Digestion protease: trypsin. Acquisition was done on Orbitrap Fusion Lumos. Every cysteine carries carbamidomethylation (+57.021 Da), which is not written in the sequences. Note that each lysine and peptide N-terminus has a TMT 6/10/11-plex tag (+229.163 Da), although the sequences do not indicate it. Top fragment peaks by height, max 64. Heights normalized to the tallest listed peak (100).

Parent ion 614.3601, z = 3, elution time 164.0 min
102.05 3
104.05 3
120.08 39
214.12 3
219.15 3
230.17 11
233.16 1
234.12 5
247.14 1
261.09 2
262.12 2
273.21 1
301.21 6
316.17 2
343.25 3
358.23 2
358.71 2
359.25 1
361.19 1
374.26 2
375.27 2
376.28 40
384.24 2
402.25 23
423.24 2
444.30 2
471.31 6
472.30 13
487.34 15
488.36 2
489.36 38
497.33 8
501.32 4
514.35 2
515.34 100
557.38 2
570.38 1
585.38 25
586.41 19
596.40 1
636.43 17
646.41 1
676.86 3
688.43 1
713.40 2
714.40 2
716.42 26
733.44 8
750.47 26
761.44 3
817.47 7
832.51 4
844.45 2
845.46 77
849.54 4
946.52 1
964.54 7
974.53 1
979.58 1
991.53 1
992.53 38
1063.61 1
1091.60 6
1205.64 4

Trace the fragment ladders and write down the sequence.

For the precursor at m/z 614.3601 in charge state 3+, the neutral mass is 1840.058 Da.

Reading from the C-terminal end, the y series starts at water plus a proton (19.018):
y1 376.28: +357.26 = K(+229.16)
y2 489.36: +113.08 = L/I
y3 636.43: +147.07 = F
y4 750.47: +114.04 = N
y5 849.54: +99.07 = V
The gap from the last y ion to the whole peptide (MH+) is 991.53, which corresponds to a gap, not read here

b series from the N-terminal end, starting value H+ (1.007):
b1 343.25: +342.24 = L/I with the terminal +229.16
b2 472.30: +129.05 = E
b3 585.38: +113.08 = L/I
b4 716.42: +131.04 = M
b5 845.46: +129.04 = E
b6 992.53: +147.07 = F
b7 1091.60: +99.07 = V
b8 1205.64: +114.04 = N
Step from the last b ion to MH+ less water: 617.42 = a gap, not read here

Matched to LEIMEFVNFLK, 1840.057 Da calc. Caveat: nothing in these steps tells L from I.

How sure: confident, 99%
Ion assignments: {"102.05": "immonium E", "104.05": "immonium M", "120.08": "immonium F", "214.12": "VN internal", "219.15": "FV-CO internal", "230.17": "tag ion", "234.12": "NF-CO internal", "247.14": "FV internal", "261.09": "ME internal", "262.12": "NF internal", "343.25": "b1", "359.25": "y1-NH3", "361.19": "FVN internal", "376.28": "y1", "444.30": "a2", "472.30": "b2", "489.36": "y2", "557.38": "a3", "585.38": "b3", "636.43": "y3", "688.43": "a4", "716.42": "b4", "733.44": "y4-NH3", "750.47": "y4", "817.47": "a5", "832.51": "y5-NH3", "845.46": "b5", "849.54": "y5", "964.54": "a6", "974.53": "b6-H2O", "979.58": "y6-NH3", "992.53": "b6", "1063.61": "a7", "1091.60": "b7", "1205.64": "b8"}